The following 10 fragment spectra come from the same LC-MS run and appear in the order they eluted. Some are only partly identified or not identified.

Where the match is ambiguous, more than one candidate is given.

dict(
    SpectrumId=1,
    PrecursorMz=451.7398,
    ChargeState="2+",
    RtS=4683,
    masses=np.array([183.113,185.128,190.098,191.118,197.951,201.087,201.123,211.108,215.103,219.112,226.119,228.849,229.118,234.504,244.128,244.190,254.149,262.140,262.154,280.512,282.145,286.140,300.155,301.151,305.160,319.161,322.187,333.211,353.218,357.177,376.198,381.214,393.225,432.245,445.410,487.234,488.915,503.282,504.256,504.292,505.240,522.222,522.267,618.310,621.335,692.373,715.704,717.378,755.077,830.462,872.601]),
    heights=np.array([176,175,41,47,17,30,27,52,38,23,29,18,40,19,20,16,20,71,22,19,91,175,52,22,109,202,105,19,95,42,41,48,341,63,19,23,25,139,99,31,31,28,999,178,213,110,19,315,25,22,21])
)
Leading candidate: [Glu->pyro-Glu]-EVAVEAFR [more likely than not]
Interpreted peaks: 322.187 -> y2 +FR; 393.225 -> y3 +A; 522.267 -> y4 +E; 621.335 -> y5 +V; 692.373 -> y6 +A; 211.108 -> b2 +[Glu->pyro-Glu]-EV; 282.145 -> b3 +A; 381.214 -> b4 +V; 305.160 -> y2-NH3; 376.198 -> y3-NH3; 504.256 -> y4-H2O; 505.240 -> y4-NH3; 183.113 -> a2; 254.149 -> a3; 353.218 -> a4; 191.118 -> int. AF-CO; 201.087 -> int. EA; 201.123 -> int. VE-CO; 219.112 -> int. AF; 229.118 -> int. VE; 300.155 -> int. AVE

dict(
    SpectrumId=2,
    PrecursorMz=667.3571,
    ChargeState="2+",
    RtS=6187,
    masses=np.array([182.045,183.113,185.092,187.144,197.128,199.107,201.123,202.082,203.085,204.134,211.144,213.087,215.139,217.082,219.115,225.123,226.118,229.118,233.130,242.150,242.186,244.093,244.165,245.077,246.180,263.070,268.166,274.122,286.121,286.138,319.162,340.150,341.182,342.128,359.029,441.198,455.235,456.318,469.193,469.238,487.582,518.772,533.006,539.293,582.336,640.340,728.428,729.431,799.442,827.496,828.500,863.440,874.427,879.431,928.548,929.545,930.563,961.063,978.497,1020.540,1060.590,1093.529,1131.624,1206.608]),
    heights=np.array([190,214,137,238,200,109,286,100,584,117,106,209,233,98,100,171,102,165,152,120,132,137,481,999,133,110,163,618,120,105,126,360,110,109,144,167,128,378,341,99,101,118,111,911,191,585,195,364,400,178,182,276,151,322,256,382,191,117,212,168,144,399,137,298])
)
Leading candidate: MAAMTVANSPLVK as its M+1 isotope [almost certain]
Modifications: none; Elemental formula: C57H101N15O17S2; Calculated mass: 1331.6941 Da; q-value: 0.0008; From protein: Arginine biosynthesis bifunctional protein ArgJ (argJ, P59611); Taxon: Chlorobaculum tepidum; Stretches of unproven order: M1-A2, A7-S9, P10-L11, V12-K13
Interpreted peaks: 246.180 -> y2 +VK; 456.318 -> y4 +PL; 728.428 -> y7 +ANS; 827.496 -> y8 +V; 928.548 -> y9 +T; 203.085 -> b2 +MA; 274.122 -> b3 +A; 729.431 -> y7 iso1; 828.500 -> y8 iso1; 929.545 -> y9 iso1

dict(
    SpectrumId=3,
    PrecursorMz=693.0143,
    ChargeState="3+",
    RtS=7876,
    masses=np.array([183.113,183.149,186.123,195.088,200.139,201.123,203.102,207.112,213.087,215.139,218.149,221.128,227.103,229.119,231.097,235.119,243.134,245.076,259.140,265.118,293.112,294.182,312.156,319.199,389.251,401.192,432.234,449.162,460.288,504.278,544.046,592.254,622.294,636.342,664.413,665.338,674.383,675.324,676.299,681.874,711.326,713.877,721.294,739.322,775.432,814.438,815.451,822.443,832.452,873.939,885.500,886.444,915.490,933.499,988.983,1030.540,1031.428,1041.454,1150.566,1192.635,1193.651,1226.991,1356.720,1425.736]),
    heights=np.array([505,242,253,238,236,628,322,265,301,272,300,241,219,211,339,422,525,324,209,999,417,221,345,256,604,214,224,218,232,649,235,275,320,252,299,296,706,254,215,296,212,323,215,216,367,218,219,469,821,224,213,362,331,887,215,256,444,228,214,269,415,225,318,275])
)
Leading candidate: VTEYASPHELAELM[Oxidation]GLTAK as its M+1 isotope [more likely than not]
Interpreted peaks: 218.149 -> y2 +AK; 319.199 -> y3 +T; 636.342 -> y6 +M[Oxidation]GL; 1425.736 -> y13; 873.939 -> y16²⁺ +YAS; 988.983 -> y18²⁺ +TE; 201.123 -> b2 +VT; 200.139 -> y2-H2O; 885.500 -> y9-CH4SO; 183.113 -> b2-H2O; 312.156 -> b3-H2O

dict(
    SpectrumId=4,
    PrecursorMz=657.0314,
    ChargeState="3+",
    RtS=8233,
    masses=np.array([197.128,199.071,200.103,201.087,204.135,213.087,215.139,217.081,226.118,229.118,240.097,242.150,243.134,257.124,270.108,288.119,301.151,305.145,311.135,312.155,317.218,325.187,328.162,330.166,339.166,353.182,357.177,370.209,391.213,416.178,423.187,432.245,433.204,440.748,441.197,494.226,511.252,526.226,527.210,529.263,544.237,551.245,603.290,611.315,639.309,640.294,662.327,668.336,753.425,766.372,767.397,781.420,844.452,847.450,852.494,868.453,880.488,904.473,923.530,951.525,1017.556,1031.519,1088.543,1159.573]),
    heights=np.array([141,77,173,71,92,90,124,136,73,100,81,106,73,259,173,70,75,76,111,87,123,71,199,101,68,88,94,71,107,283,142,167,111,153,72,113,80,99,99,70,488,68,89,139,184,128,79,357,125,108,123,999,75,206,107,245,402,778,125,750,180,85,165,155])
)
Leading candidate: RELPDGLVAIGGGSTIDLGK as its M+1 isotope [almost certain]
Modifications: none; Elemental formula: C85H146N24O29; Calculated mass: 1967.0688 Da; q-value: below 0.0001; From protein: Alcohol dehydrogenase, iron-containing (CT1152, Q8KDA2); Taxon: Chlorobaculum tepidum; Stretches of unproven order: R1-D5, G12-I16, G19-K20
Interpreted peaks: 204.135 -> y2 +GK; 317.218 -> y3 +L; 432.245 -> y4 +D; 847.450 -> y9; 904.473 -> y10 +G; 1017.556 -> y11 +I; 611.315 -> b5; 668.336 -> b6 +G; 781.420 -> b7 +L; 391.213 -> b7²⁺; 880.488 -> b8 +V; 440.748 -> b8²⁺; 951.525 -> b9 +A; 753.425 -> a7; 852.494 -> a8; 923.530 -> a9; 197.128 -> int. TI-H2O; 213.087 -> int. PD; 215.139 -> int. TI; 229.118 -> int. ID; 242.150 -> int. AIG; 243.134 -> int. EL; 270.108 -> int. PDG; 312.155 -> int. TID-H2O; 330.166 -> int. TID

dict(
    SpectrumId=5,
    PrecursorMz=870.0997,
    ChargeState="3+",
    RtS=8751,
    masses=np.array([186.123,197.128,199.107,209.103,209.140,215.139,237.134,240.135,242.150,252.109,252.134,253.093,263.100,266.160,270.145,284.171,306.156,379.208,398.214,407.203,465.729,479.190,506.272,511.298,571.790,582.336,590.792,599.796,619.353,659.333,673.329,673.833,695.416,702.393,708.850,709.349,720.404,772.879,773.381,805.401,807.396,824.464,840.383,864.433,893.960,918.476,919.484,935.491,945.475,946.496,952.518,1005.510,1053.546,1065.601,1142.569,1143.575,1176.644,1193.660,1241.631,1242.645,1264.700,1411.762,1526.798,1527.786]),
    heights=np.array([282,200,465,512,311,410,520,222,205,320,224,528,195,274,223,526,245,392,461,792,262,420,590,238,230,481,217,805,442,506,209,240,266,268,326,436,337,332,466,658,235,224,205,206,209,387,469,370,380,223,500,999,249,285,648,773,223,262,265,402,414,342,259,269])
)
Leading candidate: ELKETM[Oxidation]GSVDFIVHSIGMSQNIR as its M+1 isotope [about even]
Interpreted peaks: 805.401 -> y7; 918.476 -> y8 +I; 1005.510 -> y9 +S; 1142.569 -> y10 +H; 571.790 -> y10²⁺; 1241.631 -> y11 +V; 215.139 -> a2; 919.484 -> y8 iso1; 1143.575 -> y10 iso1; 1242.645 -> y11 iso1

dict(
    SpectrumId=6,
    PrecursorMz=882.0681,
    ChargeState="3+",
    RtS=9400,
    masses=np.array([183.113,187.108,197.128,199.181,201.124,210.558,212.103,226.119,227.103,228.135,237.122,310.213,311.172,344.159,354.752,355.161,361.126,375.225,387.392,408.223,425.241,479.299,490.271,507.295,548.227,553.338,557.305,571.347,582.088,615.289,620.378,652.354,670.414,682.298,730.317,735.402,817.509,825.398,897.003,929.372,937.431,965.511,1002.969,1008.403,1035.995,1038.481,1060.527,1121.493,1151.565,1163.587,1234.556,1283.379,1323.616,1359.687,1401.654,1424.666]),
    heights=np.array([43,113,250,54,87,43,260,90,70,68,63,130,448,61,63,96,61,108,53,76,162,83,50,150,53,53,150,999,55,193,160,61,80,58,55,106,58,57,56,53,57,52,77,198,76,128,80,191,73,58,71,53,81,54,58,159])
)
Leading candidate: SVLNQTM[Oxidation]DDFELLIYDDHSTDR as its M+1 isotope [highly likely]
Modifications: oxidation on M7; Elemental formula: C112H171N29O43S; Calculated mass: 2642.1806 Da; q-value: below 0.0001; From protein: Glycosyl transferase (CT0919, Q8KDX5); Taxon: Chlorobaculum tepidum; Stretches of unproven order: S1-V2, L3-L12, Y15-D16, H18-R22
Interpreted peaks: 615.289 -> y5; 730.317 -> y6 +D; 1008.403 -> y8 +YD; 1121.493 -> y9 +I; 1234.556 -> y10 +L; 187.108 -> b2 +SV

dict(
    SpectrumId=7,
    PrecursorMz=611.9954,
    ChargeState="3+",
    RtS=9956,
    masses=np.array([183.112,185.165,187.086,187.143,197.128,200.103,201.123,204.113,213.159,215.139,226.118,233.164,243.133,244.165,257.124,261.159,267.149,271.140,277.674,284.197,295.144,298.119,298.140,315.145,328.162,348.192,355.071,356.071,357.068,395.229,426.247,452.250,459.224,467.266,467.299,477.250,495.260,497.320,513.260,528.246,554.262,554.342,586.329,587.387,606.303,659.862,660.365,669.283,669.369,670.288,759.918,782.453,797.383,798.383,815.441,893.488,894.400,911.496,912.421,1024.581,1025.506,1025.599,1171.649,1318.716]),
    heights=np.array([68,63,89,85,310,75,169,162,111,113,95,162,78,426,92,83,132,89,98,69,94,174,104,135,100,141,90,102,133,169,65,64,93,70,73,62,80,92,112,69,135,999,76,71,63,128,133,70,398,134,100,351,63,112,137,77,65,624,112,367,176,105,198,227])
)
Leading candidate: WQSIFFIELDGPRPK as its M+1 isotope [almost certain]
Modifications: none; Elemental formula: C88H129N21O22; Calculated mass: 1831.9621 Da; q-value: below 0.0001; From protein: Secondary thiamine-phosphate synthase enzyme (CT0339, Q8KFI7); Taxon: Chlorobaculum tepidum; Stretches of unproven order: W1-Q2, S3-I4, P12-R13, P14-K15
Interpreted peaks: 244.165 -> y2 +PK; 497.320 -> y4 +PR; 554.342 -> y5 +G; 277.674 -> y5²⁺; 669.369 -> y6 +D; 782.453 -> y7 +L; 911.496 -> y8 +E; 1024.581 -> y9 +I; 1171.649 -> y10 +F; 586.329 -> y10²⁺; 1318.716 -> y11 +F; 659.862 -> y11²⁺; 759.918 -> y13²⁺ +SI; 315.145 -> b2 +WQ; 893.488 -> y8-H2O; 815.441 -> y14-NH3²⁺; 298.119 -> b2-NH3; 183.112 -> int. SI-H2O; 201.123 -> int. SI; 215.139 -> int. IE-CO; 233.164 -> int. IF-CO; 243.133 -> int. IE; 261.159 -> int. IF; 267.149 -> int. FF-CO; 295.144 -> int. FF; 348.192 -> int. SIF; 495.260 -> int. SIFF; 660.365 -> y11²⁺ iso1

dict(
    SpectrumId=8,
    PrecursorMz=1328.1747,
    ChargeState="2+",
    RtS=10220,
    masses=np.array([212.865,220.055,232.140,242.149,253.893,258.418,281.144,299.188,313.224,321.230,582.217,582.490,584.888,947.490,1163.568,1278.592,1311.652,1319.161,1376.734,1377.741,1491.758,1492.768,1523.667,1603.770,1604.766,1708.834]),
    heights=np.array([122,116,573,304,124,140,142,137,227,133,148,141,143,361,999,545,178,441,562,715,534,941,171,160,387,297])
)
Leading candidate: ALGVYPFFRPIDDSEGPVVSFEGR as its M+1 isotope [highly likely]
Modifications: none; Elemental formula: C123H180N30O36; Calculated mass: 2653.3177 Da; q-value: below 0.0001; From protein: 8-amino-7-oxononanoate synthase (bioF-1, Q8KB43); Taxon: Chlorobaculum tepidum; Stretches of unproven order: A1-G3, V4-R9, P10-D12, S14-E15, G16-E22, G23-R24
Interpreted peaks: 232.140 -> y2 +GR; 947.490 -> y9; 1163.568 -> y11 +SE; 1278.592 -> y12 +D; 1603.770 -> y15 +PID; 242.149 -> b3 +ALG; 1376.734 -> b12; 1491.758 -> b13 +D; 1319.161 -> p-NH3²⁺; 1377.741 -> b12 iso1; 1492.768 -> b13 iso1; 1604.766 -> y15 iso1

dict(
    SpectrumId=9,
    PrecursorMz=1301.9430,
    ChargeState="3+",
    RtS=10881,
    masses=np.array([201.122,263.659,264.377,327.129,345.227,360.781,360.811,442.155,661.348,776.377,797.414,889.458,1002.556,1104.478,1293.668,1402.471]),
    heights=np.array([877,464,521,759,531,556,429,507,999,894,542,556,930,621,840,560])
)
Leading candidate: SLEDPNDIDIIEFREEFGDDM[Oxidation]IYQLLDGGLDTAK as its M+1 isotope [about even]
Interpreted peaks: 661.348 -> y7; 776.377 -> y8 +D; 889.458 -> y9 +L; 1002.556 -> y10 +L; 1293.668 -> y12 +YQ; 201.122 -> b2 +SL; 327.129 -> int. DPN; 442.155 -> int. DPND

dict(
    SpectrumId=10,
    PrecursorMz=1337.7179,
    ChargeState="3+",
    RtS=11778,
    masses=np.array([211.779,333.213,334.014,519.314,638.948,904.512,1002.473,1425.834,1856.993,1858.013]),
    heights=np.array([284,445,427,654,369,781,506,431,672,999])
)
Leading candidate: SITEAGVNQLNLISNTIQSAVPAVTNAAQSLTNAVSVSVK as its M+1 isotope [about even]
Interpreted peaks: 333.213 -> y3 +SVK; 519.314 -> y5 +SV; 904.512 -> y9; 1856.993 -> y19

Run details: Biological source: Chlorobaculum tepidum TLS. Lysis in S-TRAP buffer, TCEP/IAA, S-TRAP digestion, C18 desalting; nanoLC (C18, 45 min gradient for globules, 180 min for cells) on Orbitrap Fusion Lumos, DDA, HCD. Experimental condition: material: whole cell lysate; time: 20 hours post incubation. Protease for the digest: trypsin. For these spectra the fragmentation method was HCD.